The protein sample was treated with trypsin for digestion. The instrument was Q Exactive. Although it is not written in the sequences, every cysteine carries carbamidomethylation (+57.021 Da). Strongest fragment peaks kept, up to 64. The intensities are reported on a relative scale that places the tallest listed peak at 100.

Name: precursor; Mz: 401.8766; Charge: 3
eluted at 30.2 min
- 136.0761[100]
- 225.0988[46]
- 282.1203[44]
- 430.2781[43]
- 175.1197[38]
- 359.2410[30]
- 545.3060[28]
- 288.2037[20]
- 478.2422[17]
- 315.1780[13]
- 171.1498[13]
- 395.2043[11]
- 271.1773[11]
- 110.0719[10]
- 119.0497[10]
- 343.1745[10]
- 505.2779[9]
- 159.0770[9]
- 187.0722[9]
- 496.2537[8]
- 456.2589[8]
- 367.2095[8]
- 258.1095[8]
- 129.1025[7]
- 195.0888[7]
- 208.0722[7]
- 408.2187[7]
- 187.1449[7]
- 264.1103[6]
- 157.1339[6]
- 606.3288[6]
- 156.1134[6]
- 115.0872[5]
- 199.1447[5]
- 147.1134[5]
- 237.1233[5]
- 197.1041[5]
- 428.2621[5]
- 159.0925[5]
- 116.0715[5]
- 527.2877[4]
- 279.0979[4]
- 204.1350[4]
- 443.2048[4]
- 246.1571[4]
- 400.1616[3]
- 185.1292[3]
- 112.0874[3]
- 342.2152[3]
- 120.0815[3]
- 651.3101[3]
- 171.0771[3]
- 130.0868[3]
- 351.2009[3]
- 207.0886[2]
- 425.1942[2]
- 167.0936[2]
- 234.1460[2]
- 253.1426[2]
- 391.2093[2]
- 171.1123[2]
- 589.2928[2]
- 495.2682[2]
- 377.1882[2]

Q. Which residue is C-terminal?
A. Arginine [R].

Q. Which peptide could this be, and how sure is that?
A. {"SHGITYDAALR": "99%"}

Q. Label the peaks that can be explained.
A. 175.1197 [y1] | 288.2037 [y2] | 359.2410 [y3] | 430.2781 [y4] | 545.3060 [y5] | 225.0988 [b2] | 282.1203 [b3] | 395.2043 [b4] | 496.2537 [b5] | 271.1773 [y2-NH3] | 342.2152 [y3-NH3] | 207.0886 [b2-H2O] | 264.1103 [b3-H2O] | 478.2422 [b5-H2O] | 197.1041 [a2] | 367.2095 [a4] | 157.1339 [int AL-CO] | 159.0770 [int DA-CO] | 167.0936 [int HG-CO] | 171.1123 [int GI] | 185.1292 [int AL] | 187.0722 [int DA] | 195.0888 [int HG] | 258.1095 [int DAA] | 279.0979 [int YD] | 110.0719 [immonium H] | 112.0874 [immonium R-NH3] | 136.0761 [immonium Y]

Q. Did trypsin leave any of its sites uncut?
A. No missed cleavages.